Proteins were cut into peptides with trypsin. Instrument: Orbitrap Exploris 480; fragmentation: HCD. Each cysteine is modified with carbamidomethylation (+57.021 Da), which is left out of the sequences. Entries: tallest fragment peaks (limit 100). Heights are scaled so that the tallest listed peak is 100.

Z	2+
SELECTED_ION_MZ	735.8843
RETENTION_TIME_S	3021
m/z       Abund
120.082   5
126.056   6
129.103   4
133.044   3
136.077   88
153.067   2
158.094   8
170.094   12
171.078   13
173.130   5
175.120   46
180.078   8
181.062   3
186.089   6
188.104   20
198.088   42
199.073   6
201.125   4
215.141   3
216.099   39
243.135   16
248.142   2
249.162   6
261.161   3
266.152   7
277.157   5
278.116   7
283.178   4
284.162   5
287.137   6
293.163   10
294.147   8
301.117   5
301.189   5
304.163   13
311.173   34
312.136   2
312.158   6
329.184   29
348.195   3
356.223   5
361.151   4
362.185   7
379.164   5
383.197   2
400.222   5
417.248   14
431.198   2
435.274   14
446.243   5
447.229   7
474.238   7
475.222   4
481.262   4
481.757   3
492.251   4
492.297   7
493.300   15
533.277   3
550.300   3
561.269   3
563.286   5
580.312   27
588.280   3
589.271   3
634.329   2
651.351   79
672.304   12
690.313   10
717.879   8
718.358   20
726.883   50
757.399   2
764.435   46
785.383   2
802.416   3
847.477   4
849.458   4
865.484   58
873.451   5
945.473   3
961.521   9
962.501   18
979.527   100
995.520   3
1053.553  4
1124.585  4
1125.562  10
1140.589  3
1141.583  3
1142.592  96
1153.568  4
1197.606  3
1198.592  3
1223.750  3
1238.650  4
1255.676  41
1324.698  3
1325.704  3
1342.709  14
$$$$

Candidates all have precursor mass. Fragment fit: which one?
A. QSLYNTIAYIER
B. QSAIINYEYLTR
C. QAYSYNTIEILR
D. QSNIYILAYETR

A. Ion types: b and y; matched: 14 for A, 6 for B, 2 for C and 5 for D.

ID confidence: secure, 99%
Matched peaks:
y1 175.120
y2 304.163
y3 417.248
y4 580.312
y5 651.351
y6 764.435
y7 865.484
y8 979.527
y9 1142.592
y10 1255.676
y11 1342.709
b2 216.099
b3 329.184
b4 492.251
y1-NH3 158.094
y2-NH3 287.137
y3-NH3 400.222
y4-NH3 563.286
y5-NH3 634.329
y7-H2O 847.477
y8-H2O 961.521
y8-NH3 962.501
y8-H2O++ 481.262
y8-NH3++ 481.757
y9-H2O 1124.585
y9-NH3 1125.562
y10-NH3 1238.650
y11-H2O 1324.698
b2-H2O 198.088
b2-NH3 199.073
b3-H2O 311.173
b3-NH3 312.158
b4-H2O 474.238
b4-NH3 475.222
b5-H2O 588.280
b5-NH3 589.271
b6-NH3 690.313
b7-H2O 802.416
b8-H2O 873.451
a2 188.104
a3 301.189
precursor-H2O++ 726.883
internal-SL-CO 173.130
internal-SL 201.125
internal-TI 215.141
internal-IE 243.135
internal-LY-CO 249.162
internal-LY 277.157
internal-YN 278.116
internal-IAY 348.195
internal-YNT-H2O 361.151
internal-YNT 379.164
immonium Y 136.077
y11-H2O isotope 1325.704